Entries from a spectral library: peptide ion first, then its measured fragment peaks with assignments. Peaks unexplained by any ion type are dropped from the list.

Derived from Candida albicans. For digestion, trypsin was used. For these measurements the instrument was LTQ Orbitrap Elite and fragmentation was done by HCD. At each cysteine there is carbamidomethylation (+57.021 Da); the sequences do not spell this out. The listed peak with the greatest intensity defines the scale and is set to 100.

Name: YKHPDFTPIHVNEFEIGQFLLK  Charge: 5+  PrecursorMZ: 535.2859
101.0719	4	imm(Q)
102.0560	23	imm(E)
110.0723	17	imm(H)
120.0818	100	imm(F)
129.1031	13	y1-H2O
130.0872	7	y1-NH3
136.0765	11	imm(Y)
143.1184	3	int. IG-CO
147.1138	13	y1
171.1137	2	int. IG
183.1506	2	int. PI-CO
186.0886	10	int. GQ
187.1454	2	y3 2+
199.1820	3	int. LL-CO
211.1458	2	int. PI
227.1767	2	int. LL
233.1663	16	int. FL-CO
244.0946	2	int. NE
260.1985	10	y2
261.1614	7	int. FL
292.1665	5	b2
299.1734	2	int. IGQ
321.1569	2	b5 2+
333.1576	11	int. GQF
373.2826	5	y3
389.2187	2	int. QFL
411.2163	6	b3-H2O
429.2267	7	b3
445.2168	5	b7 2+
446.2422	7	int. IGQF
483.9177	4	b12 3+
520.3520	8	y4
526.9318	5	b13 3+
527.2653	6	b13 3+ iso1
561.3178	2	int. PIHVN
618.8159	4	b10 2+
631.3839	2	y5-NH3
641.3144	2	b5
648.4136	2	y5
668.3489	3	b11 2+
688.4078	3	y6-NH3
690.3573	4	int. PIHVNE
705.4343	18	y6
725.3705	5	b12 2+
789.8939	18	b13 2+
818.5201	4	y7
863.4346	6	b14 2+
889.4180	2	b7
927.9456	3	b15 2+
928.4540	5	b15 2+ iso1
1099.5594	2	b9
1150.5587	4	b19 2+
Confidence: 0.99

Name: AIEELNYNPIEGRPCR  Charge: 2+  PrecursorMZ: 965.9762
102.0559	19	imm(E)
112.0879	38	imm(R-NH3)
136.0769	43	imm(Y)
157.1344	91	a2
175.1201	85	y1
185.1293	74	b2
314.1740	43	b3
335.1514	31	y2
372.1801	23	int. IEE
415.1772	23	y3-NH3
432.2044	100	y3
443.2166	84	b4
541.2669	17	y9-NH3 2+
628.3026	42	y5-NH3
631.3174	16	y10 2+
631.8150	17	y10 2+ iso1
645.3298	100	y5
679.8121	17	y11-NH3 2+
688.3370	32	y11 2+
744.8802	40	y12 2+
745.3821	46	y12 2+ iso1
757.3439	16	y6-NH3
809.4023	60	y13 2+
833.4128	21	b7
873.9239	21	y14 2+
921.4554	19	y15-H2O 2+
947.4661	21	b8
956.9805	27	p-H2O 2+
957.4722	81	p-NH3 2+
984.5098	39	y8
1081.5402	46	y9-NH3
1098.5514	16	y9
1244.5934	37	y10-NH3
1358.6359	32	y11-NH3
1375.6595	22	y11
1499.7433	27	b13
Confidence: 0.99